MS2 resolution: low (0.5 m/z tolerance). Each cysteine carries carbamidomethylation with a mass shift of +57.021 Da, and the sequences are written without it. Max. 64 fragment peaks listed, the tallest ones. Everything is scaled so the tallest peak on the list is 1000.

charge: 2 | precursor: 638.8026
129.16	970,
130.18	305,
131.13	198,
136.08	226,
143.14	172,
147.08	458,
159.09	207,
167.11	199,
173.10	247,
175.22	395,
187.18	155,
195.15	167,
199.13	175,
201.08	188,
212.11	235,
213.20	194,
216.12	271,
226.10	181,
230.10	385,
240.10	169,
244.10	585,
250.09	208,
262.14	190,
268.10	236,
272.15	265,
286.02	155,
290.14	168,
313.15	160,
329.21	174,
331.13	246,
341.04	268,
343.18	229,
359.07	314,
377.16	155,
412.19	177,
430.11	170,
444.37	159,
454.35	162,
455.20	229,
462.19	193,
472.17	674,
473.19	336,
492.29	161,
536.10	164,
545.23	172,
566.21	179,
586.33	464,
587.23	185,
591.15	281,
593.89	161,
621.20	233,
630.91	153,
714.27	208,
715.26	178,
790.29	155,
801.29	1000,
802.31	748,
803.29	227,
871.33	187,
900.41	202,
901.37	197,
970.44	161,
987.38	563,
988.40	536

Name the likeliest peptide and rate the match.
{"ECSVSQNPSIR": "99%"}

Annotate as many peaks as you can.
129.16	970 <n/a>,
130.18	305 <n/a>,
131.13	198 <n/a>,
136.08	226 <n/a>,
143.14	172 <n/a>,
147.08	458 <n/a>,
159.09	207 <n/a>,
167.11	199 <n/a>,
173.10	247 <n/a>,
175.22	395 <y_1>,
187.18	155 <n/a>,
195.15	167 <n/a>,
199.13	175 <n/a>,
201.08	188 <n/a>,
212.11	235 <n/a>,
213.20	194 <n/a>,
216.12	271 <n/a>,
226.10	181 <n/a>,
230.10	385 <n/a>,
240.10	169 <n/a>,
244.10	585 <n/a>,
250.09	208 <n/a>,
262.14	190 <n/a>,
268.10	236 <n/a>,
272.15	265 <n/a>,
286.02	155 <n/a>,
290.14	168 <n/a>,
313.15	160 <n/a>,
329.21	174 <n/a>,
331.13	246 <n/a>,
341.04	268 <n/a>,
343.18	229 <n/a>,
359.07	314 <b_3-18>,
377.16	155 <b_3>,
412.19	177 <n/a>,
430.11	170 <n/a>,
444.37	159 <n/a>,
454.35	162 <n/a>,
455.20	229 <y_4-17>,
462.19	193 <n/a>,
472.17	674 <y_4>,
473.19	336 <n/a>,
492.29	161 <n/a>,
536.10	164 <n/a>,
545.23	172 <n/a>,
566.21	179 <n/a>,
586.33	464 <y_5>,
587.23	185 <y_5 M+1>,
591.15	281 <n/a>,
593.89	161 <n/a>,
621.20	233 <n/a>,
630.91	153 <n/a>,
714.27	208 <y_6>,
715.26	178 <n/a>,
790.29	155 <n/a>,
801.29	1000 <y_7>,
802.31	748 <n/a>,
803.29	227 <n/a>,
871.33	187 <n/a>,
900.41	202 <y_8>,
901.37	197 <n/a>,
970.44	161 <y_9-17>,
987.38	563 <y_9>,
988.40	536 <n/a>